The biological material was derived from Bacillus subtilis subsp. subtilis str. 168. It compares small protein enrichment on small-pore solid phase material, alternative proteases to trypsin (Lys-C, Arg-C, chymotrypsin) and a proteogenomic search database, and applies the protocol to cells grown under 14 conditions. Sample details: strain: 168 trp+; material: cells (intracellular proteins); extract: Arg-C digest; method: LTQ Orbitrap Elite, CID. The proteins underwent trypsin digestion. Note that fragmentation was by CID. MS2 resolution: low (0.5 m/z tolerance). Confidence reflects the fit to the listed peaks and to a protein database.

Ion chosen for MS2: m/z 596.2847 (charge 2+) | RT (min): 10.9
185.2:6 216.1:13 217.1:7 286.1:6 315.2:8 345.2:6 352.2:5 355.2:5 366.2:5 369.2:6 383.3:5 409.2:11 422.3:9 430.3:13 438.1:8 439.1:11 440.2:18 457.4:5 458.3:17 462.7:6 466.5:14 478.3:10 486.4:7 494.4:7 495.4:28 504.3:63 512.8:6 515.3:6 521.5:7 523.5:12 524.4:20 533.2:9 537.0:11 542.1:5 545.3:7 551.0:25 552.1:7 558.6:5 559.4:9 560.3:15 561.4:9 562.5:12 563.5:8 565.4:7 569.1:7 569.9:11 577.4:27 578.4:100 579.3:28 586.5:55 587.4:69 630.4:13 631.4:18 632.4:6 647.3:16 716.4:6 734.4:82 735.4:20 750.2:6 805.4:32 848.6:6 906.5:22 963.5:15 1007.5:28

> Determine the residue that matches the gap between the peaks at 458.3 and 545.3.
Here the gap is 87.0, a match for serine (S) with its residue mass of 87.0.

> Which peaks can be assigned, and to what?
* 533.2 = y4
* 647.3 = y5 +N
* 734.4 = y6 +S
* 805.4 = y7 +A
* 906.5 = y8 +T
* 1007.5 = y9 +T
* 504.3 = y9++
* 185.2 = b2 +AI
* 286.1 = b3 +T
* 458.3 = b5 +TA
* 545.3 = b6 +S
* 515.3 = y4-H2O
* 716.4 = y6-H2O
* 495.4 = y9-H2O++
* 369.2 = b4-H2O
* 440.2 = b5-H2O
* 430.3 = a5
* 631.4 = a7
* 587.4 = p-H2O++
* 735.4 = y6 iso1

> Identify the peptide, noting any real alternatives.
AITTASNDQDR
Chance of being right: 0.99
Alternative assignments: none

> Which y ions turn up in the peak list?
y4, y5, y6, y7, y8 and y9.

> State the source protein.
SPbeta prophage-derived pesticidal crystal protein-like YokG (yokG, O32000), residues 120 to 130.

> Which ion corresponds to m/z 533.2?
The ion at m/z 533.2 is y4, corresponding to the last 4 residues (DQDR), charge 1+.

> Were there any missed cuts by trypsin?
There are none.